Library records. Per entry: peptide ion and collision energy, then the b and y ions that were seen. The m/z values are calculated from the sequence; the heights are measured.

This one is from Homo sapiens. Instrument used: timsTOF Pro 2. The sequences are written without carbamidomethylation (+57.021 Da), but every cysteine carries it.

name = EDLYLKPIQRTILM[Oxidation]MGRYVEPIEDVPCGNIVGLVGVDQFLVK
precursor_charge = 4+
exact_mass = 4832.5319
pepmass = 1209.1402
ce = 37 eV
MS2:
- (359.27 197) "y3"
- (506.33 598) "y4"
- (749.42 387) "y6"
- (848.49 506) "y7"
- (905.51 563) "y8"
- (908.00 999) "y17^2"
- (1004.58 549) "y9"
- (1174.68 70) "y11"
- (1273.75 155) "y12"
- (1298.69 577) "y24^2"
- (1510.29 612) "b25^2"
END

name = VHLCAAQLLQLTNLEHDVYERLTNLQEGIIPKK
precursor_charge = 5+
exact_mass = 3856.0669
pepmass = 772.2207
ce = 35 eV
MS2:
- (372.26 317) "y3"
- (390.69 328) "b7^2"
- (447.24 219) "b8^2"
- (485.34 88) "y4"
- (503.78 343) "b9^2"
- (567.81 146) "b10^2"
- (581.29 185) "b5"
- (598.43 205) "y5"
- (652.32 169) "b6"
- (655.45 159) "y6"
- (780.38 999) "b7"
- (784.49 185) "y7"
- (893.47 505) "b8"
- (951.05 211) "y16^2"
- (1006.55 159) "b9"
- (1028.54 291) "b18^2"
- (1134.61 177) "b10"
- (1139.68 159) "y10"
- (1198.15 268) "y20^2"
- (1255.17 260) "y21^2"
END

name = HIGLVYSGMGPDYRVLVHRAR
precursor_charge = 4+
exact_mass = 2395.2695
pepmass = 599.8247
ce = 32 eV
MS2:
- (251.15 674) "b2"
- (402.26 772) "y3"
- (421.26 643) "b4"
- (520.32 901) "b5"
- (585.35 980) "y9^2"
- (638.38 159) "y5"
- (683.39 772) "b6"
- (691.39 839) "y11^2"
- (719.90 999) "y12^2"
- (785.43 515) "y13^2"
- (813.94 435) "y14^2"
- (827.44 110) "b8"
- (857.45 631) "y15^2"
- (879.95 595) "b16^2"
- (938.98 674) "y16^2"
- (988.52 343) "y17^2"
- (1015.50 337) "b10"
- (1227.58 686) "b12"
END

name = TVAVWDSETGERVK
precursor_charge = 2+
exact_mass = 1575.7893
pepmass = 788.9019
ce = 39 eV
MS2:
- (272.16 999) "b3"
- (371.23 305) "b4"
- (402.28 571) "y3"
- (557.31 199) "b5"
- (588.35 366) "y5"
- (672.34 533) "b6"
- (689.39 337) "y6"
- (759.37 281) "b7"
- (818.44 144) "y7"
- (905.47 516) "y8"
- (989.46 281) "b9"
- (1020.50 363) "y9"
- (1175.52 167) "b11"
- (1206.57 381) "y10"
- (1305.64 255) "y11"
- (1331.62 214) "b12"
- (1376.68 305) "y12"
END

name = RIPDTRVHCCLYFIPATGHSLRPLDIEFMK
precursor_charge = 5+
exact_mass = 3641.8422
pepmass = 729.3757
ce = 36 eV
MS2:
- (425.22 216) "y3"
- (482.27 304) "b4"
- (554.26 180) "y4"
- (631.35 236) "y10^2"
- (648.31 80) "b10^2"
- (667.35 228) "y5"
- (674.87 399) "y11^2"
- (704.85 239) "b11^2"
- (743.40 310) "y12^2"
- (771.91 340) "y13^2"
- (786.38 239) "b12^2"
- (822.43 195) "y14^2"
- (857.95 358) "y15^2"
- (859.92 189) "b13^2"
- (895.46 133) "y7"
- (906.48 999) "y16^2"
- (916.46 405) "b14^2"
- (963.02 322) "y17^2"
- (1036.55 133) "y18^2"
- (1118.09 163) "y19^2"
- (1148.61 313) "y9"
END

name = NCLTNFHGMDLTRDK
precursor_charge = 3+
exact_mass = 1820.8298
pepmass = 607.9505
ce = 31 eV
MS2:
- (262.14 46) "y2"
- (275.08 220) "b2"
- (316.69 37) "y5^2"
- (374.20 58) "y6^2"
- (388.16 203) "b3"
- (418.24 77) "y3"
- (439.72 64) "y7^2"
- (444.20 27) "b7^2"
- (468.23 113) "y8^2"
- (472.71 11) "b8^2"
- (489.21 56) "b4"
- (519.29 49) "y4"
- (536.76 177) "y9^2"
- (538.23 60) "b9^2"
- (595.74 64) "b10^2"
- (603.26 66) "b5"
- (610.30 62) "y10^2"
- (632.37 188) "y5"
- (667.32 192) "y11^2"
- (717.84 999) "y12^2"
- (747.40 130) "y6"
- (750.32 68) "b6"
- (774.39 959) "y13^2"
- (780.86 57) "b13^2"
- (838.37 95) "b14^2"
- (854.40 126) "y14^2"
- (878.44 44) "y7"
- (887.38 15) "b7"
- (935.46 159) "y8"
- (944.40 38) "b8"
- (1072.52 120) "y9"
- (1219.59 39) "y10"
- (1333.63 39) "y11"
END